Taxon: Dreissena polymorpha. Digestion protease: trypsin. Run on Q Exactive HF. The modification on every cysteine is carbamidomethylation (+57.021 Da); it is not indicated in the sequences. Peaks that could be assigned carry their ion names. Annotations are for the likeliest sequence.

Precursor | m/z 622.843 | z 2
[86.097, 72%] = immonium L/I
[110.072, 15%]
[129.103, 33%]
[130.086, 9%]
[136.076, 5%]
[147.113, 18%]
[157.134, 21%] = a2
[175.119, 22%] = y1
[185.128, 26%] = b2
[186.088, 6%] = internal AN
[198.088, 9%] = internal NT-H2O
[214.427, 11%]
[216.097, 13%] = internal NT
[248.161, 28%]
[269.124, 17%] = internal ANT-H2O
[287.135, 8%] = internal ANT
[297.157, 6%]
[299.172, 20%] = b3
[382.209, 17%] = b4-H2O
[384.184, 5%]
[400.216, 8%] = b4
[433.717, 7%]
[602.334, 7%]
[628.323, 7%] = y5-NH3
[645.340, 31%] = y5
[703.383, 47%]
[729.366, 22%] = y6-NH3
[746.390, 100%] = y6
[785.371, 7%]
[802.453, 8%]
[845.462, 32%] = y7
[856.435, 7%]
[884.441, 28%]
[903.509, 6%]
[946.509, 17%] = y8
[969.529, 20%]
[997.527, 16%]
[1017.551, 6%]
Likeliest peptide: IANTVTGNK(carb)QR (good, 85%)
Mods: carbamylation on K9
Molecular formula: C50H89N19O18
Share of listed intensity explained: 61%
Source protein: UTP--glucose-1-phosphate uridylyltransferase (DPMN_088447, A0A9D4QXW2)
Position in protein: 42-52
Taxon: Dreissena polymorpha
Neutral mass: 1243.671 Da